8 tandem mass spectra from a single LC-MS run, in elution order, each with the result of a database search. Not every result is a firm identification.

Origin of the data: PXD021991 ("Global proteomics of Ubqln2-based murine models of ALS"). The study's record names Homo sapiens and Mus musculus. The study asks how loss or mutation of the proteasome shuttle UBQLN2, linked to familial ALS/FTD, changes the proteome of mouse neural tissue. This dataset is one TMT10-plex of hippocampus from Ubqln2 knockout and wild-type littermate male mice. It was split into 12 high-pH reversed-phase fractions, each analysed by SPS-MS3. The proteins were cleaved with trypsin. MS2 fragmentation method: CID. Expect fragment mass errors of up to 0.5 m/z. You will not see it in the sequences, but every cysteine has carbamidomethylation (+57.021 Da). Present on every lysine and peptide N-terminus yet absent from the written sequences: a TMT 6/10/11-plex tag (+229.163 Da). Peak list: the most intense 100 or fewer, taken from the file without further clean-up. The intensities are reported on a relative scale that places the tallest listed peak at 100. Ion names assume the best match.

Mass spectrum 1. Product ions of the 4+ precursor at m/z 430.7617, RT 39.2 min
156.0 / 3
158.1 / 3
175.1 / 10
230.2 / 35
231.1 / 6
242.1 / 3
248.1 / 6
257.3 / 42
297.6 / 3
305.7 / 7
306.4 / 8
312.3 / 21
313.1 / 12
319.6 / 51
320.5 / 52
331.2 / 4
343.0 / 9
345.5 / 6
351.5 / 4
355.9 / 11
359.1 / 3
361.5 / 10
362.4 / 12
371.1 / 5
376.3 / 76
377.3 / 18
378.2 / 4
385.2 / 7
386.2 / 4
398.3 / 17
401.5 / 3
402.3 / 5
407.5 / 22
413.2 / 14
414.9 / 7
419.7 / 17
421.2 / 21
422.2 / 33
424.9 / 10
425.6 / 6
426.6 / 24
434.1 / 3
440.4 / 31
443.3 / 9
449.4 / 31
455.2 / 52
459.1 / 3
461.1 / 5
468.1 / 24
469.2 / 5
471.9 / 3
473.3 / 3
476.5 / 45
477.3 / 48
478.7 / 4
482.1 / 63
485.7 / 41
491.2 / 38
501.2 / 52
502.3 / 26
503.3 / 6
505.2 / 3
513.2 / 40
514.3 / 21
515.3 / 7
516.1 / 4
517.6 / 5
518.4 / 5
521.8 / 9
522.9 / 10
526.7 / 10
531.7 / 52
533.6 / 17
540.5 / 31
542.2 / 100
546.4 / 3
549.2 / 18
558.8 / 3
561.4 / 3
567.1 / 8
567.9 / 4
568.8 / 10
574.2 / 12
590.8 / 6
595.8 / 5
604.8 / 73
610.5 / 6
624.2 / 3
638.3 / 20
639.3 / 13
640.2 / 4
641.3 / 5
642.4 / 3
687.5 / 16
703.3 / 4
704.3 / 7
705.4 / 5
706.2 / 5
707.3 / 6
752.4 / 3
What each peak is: y7^2+ at 542.2; y1 or b5^2+ at 376.3; b9^2+ at 604.8; b3 at 501.2; b4^2+ at 319.6; y2^2+ at 257.3; y6^2+ at 485.7; y2 at 513.2; b7^2+ at 491.2; b8^2+ at 540.5; b6^2+ at 440.4; y8^3+ at 407.5; y5^2+ at 421.2; b4 at 638.3; y3 at 641.3; b1 at 331.2; a3 at 473.3
Sequence: TVAHIQTVQHK
Posterior probability: 60%
Alternative assignments: TVAHLQTVQHK [35%]

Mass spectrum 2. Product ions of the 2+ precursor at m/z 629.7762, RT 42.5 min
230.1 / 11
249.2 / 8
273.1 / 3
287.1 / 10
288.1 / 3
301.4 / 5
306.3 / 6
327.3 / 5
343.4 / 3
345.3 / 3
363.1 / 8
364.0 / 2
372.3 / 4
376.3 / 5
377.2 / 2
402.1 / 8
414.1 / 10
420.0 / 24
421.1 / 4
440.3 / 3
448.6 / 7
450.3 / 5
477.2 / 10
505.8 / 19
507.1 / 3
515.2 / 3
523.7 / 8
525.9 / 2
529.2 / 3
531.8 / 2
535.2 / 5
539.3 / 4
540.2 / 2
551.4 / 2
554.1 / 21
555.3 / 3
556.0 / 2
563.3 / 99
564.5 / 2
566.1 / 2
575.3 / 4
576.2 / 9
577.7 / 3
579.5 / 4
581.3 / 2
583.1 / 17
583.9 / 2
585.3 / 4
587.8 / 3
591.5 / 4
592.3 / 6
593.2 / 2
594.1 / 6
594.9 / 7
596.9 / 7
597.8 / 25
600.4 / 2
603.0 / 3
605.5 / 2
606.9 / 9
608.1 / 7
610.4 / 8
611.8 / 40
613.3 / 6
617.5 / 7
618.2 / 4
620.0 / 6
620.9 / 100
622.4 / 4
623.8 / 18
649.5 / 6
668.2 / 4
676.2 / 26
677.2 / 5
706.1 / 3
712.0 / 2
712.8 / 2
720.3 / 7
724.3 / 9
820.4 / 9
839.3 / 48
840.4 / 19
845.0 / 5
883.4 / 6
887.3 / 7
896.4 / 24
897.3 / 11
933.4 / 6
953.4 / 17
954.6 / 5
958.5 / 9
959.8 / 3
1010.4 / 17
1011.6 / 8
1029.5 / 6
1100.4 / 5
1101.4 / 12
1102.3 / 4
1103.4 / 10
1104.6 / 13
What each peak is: parent-H2O^2+ at 620.9; b5 at 839.3; b4 at 676.2; b6 at 896.4; y5 at 420.0; b5 isotope at 840.4; y6 at 583.1; b7 at 953.4; b8 at 1010.4; b6 isotope at 897.3; b2 at 414.1; y4 at 363.1; b8 isotope at 1011.6; y5-H2O at 402.1; b4 isotope at 677.2; y5 isotope at 421.1; b3 at 529.2; y6 isotope at 583.9; y4 isotope at 364.0
Sequence: LADM(ox)YGGGDD
Posterior probability: 99%
Monoisotopic mass: 1257.5386 Da; Stretches of unproven order: L1-A2

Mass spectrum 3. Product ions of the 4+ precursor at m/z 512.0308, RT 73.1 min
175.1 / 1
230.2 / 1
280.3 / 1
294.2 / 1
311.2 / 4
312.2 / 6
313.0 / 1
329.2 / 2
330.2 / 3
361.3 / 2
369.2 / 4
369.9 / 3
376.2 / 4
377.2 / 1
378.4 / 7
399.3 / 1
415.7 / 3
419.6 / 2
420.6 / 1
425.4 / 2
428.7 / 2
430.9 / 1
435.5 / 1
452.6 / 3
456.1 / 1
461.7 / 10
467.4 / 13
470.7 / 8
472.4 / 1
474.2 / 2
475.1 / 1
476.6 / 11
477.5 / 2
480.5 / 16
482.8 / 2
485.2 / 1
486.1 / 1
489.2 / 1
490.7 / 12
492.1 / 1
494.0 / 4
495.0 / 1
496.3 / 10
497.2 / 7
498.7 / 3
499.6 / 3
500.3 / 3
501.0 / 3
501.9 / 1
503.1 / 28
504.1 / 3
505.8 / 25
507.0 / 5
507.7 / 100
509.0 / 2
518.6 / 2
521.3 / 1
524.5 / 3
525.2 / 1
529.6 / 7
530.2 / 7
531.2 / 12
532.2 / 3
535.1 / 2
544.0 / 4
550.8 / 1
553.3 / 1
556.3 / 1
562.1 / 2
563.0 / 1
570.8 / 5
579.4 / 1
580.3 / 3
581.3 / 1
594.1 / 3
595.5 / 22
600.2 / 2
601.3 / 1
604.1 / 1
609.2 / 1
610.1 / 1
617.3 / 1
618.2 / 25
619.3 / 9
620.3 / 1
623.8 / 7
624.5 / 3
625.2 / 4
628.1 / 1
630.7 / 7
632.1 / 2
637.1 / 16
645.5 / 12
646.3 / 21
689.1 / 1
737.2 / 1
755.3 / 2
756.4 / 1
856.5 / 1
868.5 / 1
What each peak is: parent-H2O^4+ at 507.7; b9^3+ at 505.8; y5 at 618.2; b6^2+ at 595.5; b7^2+ at 646.3; b4^2+ at 480.5; b7-H2O^2+ at 637.1; y4 at 531.2; y5 isotope at 619.3; y6^2+ at 378.4; y9^2+ at 544.0; y4 isotope at 532.2; y6 at 755.3; y6 isotope at 756.4
Sequence: KNEEVMTHSGLWR
Posterior probability: 99%
Monoisotopic mass: 2044.0930 Da; Stretches of unproven order: K1-E4, V5-M6, G10-R13

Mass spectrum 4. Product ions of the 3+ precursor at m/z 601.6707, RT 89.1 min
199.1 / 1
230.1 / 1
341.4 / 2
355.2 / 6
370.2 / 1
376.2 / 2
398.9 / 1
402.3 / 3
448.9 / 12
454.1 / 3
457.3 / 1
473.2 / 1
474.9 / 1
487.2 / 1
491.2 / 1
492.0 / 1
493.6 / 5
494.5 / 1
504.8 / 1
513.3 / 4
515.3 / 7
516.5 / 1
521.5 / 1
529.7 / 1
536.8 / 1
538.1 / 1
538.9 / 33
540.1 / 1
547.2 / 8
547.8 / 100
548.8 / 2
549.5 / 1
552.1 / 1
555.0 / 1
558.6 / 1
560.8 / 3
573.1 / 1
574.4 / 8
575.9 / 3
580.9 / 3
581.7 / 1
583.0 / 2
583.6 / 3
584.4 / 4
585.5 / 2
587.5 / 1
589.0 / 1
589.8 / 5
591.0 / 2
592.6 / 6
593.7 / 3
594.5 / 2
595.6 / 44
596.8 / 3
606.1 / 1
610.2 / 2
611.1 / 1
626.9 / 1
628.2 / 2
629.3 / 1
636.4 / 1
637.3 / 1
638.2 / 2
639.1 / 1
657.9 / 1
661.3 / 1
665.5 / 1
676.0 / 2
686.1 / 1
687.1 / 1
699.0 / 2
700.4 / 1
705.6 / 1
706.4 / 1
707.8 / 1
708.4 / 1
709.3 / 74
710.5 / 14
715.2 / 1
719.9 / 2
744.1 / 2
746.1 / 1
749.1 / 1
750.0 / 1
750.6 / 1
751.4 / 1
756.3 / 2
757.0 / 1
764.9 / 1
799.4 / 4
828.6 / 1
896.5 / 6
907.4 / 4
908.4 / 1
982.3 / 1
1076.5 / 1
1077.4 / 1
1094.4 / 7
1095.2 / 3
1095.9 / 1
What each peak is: y11^2+ at 547.8; b5 at 709.3; parent-H2O^3+ at 595.6; y11-H2O^2+ at 538.9; b5 isotope at 710.5; y9^2+ at 448.9; y5 at 574.4; y9 at 896.5; b3 at 513.3; b7 at 907.4; y8 at 799.4; b7 isotope at 908.4
Sequence: APDPVPTPGPASAQLR
Posterior probability: 90%
Monoisotopic mass: 1801.9889 Da; From protein: Acyl-CoA (8-3)-desaturase (Fads1, Q920L1); Stretches of unproven order: A1-D3, P4-V5, P6-T7, G9-A11, S12-R16

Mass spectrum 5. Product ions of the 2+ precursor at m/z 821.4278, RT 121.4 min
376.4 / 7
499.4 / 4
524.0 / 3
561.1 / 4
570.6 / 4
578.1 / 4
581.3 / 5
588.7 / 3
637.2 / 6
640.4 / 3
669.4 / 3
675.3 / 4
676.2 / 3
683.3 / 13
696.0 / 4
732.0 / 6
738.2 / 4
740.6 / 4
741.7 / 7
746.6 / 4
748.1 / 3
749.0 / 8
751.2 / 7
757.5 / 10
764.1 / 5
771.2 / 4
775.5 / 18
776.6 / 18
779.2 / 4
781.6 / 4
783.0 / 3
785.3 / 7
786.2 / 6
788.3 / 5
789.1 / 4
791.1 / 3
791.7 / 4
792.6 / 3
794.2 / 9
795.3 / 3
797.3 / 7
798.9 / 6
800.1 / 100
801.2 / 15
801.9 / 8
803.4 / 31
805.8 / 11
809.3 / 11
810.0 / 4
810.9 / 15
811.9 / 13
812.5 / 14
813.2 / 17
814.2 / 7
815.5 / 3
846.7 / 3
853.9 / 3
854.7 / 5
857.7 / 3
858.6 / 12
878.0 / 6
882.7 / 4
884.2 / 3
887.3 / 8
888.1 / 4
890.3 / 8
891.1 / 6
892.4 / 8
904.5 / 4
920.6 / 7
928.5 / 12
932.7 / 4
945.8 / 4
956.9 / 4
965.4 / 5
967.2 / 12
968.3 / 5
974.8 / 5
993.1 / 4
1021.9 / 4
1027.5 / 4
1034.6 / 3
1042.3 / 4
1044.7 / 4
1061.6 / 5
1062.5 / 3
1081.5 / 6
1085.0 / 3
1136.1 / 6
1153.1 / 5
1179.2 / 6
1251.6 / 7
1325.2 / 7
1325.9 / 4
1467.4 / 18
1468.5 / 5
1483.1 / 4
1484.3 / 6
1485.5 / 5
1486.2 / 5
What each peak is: b11 at 1467.4; parent-NH3^2+ at 813.2; parent-H2O^2+ at 812.5; b6 at 967.2; b9 at 1251.6; b7 at 1081.5; b11 isotope at 1468.5; b6 isotope at 968.3; b3 at 581.3; y7 at 788.3; y6 at 675.3; y5 at 561.1
Sequence: STYCLLNGLTDR
Posterior probability: 90%
Monoisotopic mass: 1640.8395 Da; Stretches of unproven order: S1-Y3, C4-L5, G8-L9, T10-D11

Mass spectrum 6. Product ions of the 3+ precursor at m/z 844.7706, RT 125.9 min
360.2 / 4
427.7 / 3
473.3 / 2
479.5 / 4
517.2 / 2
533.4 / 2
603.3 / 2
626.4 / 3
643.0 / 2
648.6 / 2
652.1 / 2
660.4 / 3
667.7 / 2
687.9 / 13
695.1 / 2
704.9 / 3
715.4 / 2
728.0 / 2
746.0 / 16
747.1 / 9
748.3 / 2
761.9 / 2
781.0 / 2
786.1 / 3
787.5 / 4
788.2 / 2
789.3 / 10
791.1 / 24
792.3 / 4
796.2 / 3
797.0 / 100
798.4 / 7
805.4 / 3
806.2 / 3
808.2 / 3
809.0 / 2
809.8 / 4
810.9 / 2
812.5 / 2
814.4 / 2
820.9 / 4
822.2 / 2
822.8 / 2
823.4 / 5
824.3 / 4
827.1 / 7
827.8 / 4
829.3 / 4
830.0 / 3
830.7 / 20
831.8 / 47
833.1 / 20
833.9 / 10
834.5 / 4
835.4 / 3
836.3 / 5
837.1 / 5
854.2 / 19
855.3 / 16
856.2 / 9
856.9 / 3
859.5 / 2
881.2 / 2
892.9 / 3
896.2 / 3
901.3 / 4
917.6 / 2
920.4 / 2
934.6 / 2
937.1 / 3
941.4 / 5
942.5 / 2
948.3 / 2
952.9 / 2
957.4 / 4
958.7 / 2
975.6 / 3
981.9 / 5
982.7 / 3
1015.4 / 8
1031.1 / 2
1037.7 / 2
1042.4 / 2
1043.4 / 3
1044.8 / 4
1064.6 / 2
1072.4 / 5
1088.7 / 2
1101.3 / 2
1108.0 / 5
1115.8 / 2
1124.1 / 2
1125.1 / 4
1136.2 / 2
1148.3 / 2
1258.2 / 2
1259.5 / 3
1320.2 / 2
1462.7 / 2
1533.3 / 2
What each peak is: b15-H2O^2+ at 830.7; y8 at 854.2; b13^2+ at 746.0; b19^2+ or b8-H2O at 1015.4; y9 at 941.4; y6 at 660.4; b17^2+ at 937.1; y16^2+ at 786.1; y9 isotope at 942.5; b2-H2O at 473.3
Sequence: TCPSISSAISSAVTSPPVGNQSR
Posterior probability: 90%
Monoisotopic mass: 2531.2853 Da; From protein: Calcium-transporting ATPase (Atp2b4, E9Q828); Stretches of unproven order: T1-S7, A8-V13, V18-R23

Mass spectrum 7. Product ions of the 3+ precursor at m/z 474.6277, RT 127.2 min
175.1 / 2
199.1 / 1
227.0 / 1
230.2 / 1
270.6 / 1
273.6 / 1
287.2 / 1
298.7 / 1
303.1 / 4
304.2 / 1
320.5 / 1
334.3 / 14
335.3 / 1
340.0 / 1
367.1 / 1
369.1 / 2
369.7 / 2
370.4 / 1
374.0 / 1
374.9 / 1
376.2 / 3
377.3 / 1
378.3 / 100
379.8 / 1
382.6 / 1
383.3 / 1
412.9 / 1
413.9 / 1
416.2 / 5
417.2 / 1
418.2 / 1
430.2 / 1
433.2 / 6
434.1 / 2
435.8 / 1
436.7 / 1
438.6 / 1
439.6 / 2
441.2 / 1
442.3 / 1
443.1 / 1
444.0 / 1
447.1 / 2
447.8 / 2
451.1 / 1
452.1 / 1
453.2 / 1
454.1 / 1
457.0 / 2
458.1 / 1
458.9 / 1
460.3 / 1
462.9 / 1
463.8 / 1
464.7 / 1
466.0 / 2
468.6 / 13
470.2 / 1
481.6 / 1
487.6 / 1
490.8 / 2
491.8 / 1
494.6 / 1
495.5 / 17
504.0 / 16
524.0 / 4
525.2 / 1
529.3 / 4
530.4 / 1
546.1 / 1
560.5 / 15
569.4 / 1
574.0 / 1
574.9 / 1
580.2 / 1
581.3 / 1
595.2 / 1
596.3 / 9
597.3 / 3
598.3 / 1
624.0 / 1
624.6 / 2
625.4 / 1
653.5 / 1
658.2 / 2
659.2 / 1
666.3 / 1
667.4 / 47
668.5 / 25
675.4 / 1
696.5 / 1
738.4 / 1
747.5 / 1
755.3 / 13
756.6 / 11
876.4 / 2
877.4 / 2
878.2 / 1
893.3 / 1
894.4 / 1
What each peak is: y6^2+ at 378.3; b5 at 667.4; b5 isotope at 668.5; b8^2+ at 504.0; b9^2+ at 560.5; b5^2+ at 334.3; parent-H2O^3+ at 468.6; y6 at 755.3; b4 at 596.3; y8-H2O^2+ at 433.2; y3 at 416.2; y2 at 303.1; y4 at 529.3; b4 isotope at 597.3; b7^2+ at 447.1; y5 at 658.2; y6-H2O^2+ at 369.1; y3 isotope at 417.2; y4 isotope at 530.4; y5 isotope at 659.2
Sequence: IVPGAPELLQR
Posterior probability: 99%
Monoisotopic mass: 1420.8605 Da; From protein: Chronophin (Pdxp, P60487); Stretches of unproven order: I1-G4, Q10-R11

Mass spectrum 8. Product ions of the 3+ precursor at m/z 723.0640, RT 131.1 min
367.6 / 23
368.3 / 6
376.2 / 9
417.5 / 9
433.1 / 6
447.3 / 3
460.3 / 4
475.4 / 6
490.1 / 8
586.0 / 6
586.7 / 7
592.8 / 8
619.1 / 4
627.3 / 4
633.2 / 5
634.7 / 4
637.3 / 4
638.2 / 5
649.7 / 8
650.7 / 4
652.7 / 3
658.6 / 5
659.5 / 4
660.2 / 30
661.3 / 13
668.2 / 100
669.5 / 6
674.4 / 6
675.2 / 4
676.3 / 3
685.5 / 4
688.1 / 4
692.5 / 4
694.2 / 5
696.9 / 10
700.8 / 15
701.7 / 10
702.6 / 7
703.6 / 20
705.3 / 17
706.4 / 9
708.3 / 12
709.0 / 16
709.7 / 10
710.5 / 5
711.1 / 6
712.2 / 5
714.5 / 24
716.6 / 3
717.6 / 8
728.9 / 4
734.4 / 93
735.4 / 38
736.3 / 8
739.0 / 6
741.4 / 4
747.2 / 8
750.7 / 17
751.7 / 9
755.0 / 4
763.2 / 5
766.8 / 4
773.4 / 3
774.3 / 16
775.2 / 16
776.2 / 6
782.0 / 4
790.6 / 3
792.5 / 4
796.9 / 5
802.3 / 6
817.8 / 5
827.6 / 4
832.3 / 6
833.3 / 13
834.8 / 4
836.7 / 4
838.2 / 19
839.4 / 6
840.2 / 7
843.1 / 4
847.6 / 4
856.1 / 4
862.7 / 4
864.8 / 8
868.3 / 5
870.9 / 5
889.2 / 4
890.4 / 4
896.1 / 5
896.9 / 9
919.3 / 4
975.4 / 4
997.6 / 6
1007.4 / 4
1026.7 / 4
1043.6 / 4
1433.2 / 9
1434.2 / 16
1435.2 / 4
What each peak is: b10^2+ at 668.2; y5 at 734.4; y5 isotope at 735.4; b4 at 660.2; y5^2+ at 367.6; b4 isotope at 661.3; y6 at 833.3; b11-H2O^2+ at 708.3; y11-H2O^2+ at 696.9; b15^2+ at 896.9; y1 at 376.2; y3 at 490.1; y2 at 433.1; b2 at 460.3; y4 at 637.3; b8 at 1043.6
Sequence: TESLPSAQQYVPFGGK
Posterior probability: 99%
Monoisotopic mass: 2166.1727 Da; From protein: Rho guanine nucleotide exchange factor TIAM1 (Tiam1, Q60610); Stretches of unproven order: T1-E2, S3-L4, P5-Q8, Q9-Y10